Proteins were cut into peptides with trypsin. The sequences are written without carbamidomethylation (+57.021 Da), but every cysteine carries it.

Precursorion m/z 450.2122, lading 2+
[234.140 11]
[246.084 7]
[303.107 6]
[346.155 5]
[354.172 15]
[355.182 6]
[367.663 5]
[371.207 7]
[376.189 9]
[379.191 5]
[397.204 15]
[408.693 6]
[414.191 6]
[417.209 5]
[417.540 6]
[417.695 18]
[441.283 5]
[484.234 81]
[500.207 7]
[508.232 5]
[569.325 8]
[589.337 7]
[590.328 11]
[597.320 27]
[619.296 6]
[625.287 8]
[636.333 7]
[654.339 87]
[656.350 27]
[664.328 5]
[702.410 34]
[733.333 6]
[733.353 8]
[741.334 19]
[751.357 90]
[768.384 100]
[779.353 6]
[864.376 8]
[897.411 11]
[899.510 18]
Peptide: MNGLSYSK, probability 0.99
PTMs: none; Molecular formula: C38H62N10O13S; Mass error: -13.3 ppm; Matched intensity: 60%; Bonds covered: 6 of 7; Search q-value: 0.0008; Order not fixed by the main ion series: S7-K8
Peak labels:
- 234.140: y2
- 397.204: y3
- 484.234: y4
- 597.320: y5
- 654.339: y6
- 768.384: y7
- 246.084: b2
- 303.107: b3
- 379.191: y3-H2O
- 636.333: y6-H2O
- 751.357: y7-NH3